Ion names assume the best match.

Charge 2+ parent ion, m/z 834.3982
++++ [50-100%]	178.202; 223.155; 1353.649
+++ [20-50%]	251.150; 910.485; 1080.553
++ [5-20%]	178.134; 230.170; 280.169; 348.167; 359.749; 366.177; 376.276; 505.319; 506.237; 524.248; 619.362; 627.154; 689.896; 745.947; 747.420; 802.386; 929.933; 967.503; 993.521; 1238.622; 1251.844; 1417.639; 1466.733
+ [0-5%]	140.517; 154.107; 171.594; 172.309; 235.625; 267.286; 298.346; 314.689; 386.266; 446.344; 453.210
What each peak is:
376.276 → y1
505.319 → y2
619.362 → y3
747.420 → y4
910.485 → y5
1417.639 → y10
251.150 → b2
366.177 → b3
453.210 → b4
524.248 → b5
993.521 → y6-CH4SO
1080.553 → y7-CH4SO
1238.622 → y9-CH4SO
1353.649 → y10-CH4SO
1466.733 → y11-CH4SO
348.167 → b3-H2O
506.237 → b5-H2O
223.155 → a2
230.170 → whole tag
Likeliest peptide: HIDSASM(+15.99)YQNEK(+229.16)
Assignment confidence: confident, 99%
Calculated monoisotopic mass: 1666.7824 Da; Backbone bonds with an ion: 9 of 11; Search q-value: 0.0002; Source protein: Estradiol 17 beta-dehydrogenase 5 (Akr1c6, P70694); Position in protein: 48-59; Measured neutral mass: 1666.782 Da; Order taken from the database: H1-I2, S6-M7

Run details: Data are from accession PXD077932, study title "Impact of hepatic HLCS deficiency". Taxon: Mus musculus. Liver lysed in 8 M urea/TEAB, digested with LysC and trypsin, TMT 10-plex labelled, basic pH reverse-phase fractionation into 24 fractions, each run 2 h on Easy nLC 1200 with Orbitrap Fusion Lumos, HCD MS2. Recorded for this sample: run type: fraction series; material: liver; genotype: Hlcs floxed; time: 24 h fasted; tmt mix: eGFP-injected control and iCre-injected Hlcs liver knockout; fraction: 4. Proteins were proteolysed with trypsin. MS instrument: Orbitrap Fusion Lumos | fragmentation: HCD.